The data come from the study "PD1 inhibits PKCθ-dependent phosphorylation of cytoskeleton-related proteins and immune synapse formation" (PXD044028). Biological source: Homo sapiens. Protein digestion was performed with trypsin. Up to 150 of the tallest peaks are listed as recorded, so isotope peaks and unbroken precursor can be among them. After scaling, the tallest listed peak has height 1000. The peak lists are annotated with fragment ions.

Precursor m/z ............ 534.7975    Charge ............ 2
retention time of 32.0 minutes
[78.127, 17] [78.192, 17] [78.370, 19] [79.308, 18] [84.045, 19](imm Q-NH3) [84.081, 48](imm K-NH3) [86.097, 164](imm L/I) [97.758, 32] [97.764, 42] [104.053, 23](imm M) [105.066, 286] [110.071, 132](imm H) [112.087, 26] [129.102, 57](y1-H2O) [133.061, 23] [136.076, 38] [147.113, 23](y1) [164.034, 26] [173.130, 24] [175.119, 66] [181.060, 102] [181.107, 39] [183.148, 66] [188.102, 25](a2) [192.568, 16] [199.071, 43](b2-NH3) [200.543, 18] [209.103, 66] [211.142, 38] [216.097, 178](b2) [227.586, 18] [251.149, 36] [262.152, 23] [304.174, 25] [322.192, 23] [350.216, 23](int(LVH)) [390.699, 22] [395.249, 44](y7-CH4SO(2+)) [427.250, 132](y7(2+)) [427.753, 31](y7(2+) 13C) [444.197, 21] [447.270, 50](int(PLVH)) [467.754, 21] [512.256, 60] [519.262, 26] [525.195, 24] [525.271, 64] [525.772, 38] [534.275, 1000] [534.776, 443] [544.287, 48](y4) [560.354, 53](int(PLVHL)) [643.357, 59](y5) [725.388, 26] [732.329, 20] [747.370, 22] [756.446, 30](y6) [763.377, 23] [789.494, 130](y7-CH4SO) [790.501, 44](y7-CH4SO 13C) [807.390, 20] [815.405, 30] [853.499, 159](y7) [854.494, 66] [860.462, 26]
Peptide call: SQPLVHLM[Oxidation]K
How sure: very strong
Mods: oxidation on M8 | Chemical formula: C47H81N13O13S | Precursor error: +0.7 ppm | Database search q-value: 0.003 | Protein match: Protein transport protein Sec24B (SEC24B, O95487) | Measured neutral mass: 1067.580 Da